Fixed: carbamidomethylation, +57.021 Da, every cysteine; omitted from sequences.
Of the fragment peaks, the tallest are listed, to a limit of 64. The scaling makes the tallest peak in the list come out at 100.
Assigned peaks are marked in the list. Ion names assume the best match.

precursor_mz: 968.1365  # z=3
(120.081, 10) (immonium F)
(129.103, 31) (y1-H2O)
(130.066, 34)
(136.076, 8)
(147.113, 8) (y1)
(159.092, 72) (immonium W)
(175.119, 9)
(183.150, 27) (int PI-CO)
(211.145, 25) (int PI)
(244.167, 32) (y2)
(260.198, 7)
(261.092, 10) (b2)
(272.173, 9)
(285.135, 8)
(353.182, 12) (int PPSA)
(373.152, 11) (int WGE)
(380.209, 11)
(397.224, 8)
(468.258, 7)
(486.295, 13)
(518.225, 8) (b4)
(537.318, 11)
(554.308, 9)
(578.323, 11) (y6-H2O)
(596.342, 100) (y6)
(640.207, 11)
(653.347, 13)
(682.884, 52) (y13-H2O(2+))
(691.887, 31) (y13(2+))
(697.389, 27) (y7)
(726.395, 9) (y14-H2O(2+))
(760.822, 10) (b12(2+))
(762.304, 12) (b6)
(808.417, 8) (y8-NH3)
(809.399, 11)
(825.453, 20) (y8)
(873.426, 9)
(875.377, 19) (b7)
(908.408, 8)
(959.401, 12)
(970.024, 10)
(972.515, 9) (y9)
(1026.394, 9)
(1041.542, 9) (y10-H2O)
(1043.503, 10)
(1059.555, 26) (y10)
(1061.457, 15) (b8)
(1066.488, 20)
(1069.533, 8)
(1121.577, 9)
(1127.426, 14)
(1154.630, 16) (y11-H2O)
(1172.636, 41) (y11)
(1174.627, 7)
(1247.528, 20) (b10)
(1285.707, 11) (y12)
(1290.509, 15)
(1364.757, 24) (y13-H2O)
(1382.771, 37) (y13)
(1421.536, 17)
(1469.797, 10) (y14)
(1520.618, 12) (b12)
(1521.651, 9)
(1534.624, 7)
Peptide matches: {"MEKEEDLWGEWSPILSFQTPPSAPK": "99%"}
PTMs: none | Mass error: -0.6 ppm | Intensity explained: 70% | From protein: Interleukin-27 receptor subunit alpha (IL27RA, Q6UWB1) | Residues: 210-234 | Protein's organism: Homo sapiens | Order not fixed by the main ion series: M1-E2, K3-E4, E5-D6, G9-E10, P20-A23

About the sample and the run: The sample material stems from Homo sapiens. The protein sample was treated with trypsin for digestion. For these spectra the fragmentation method was HCD.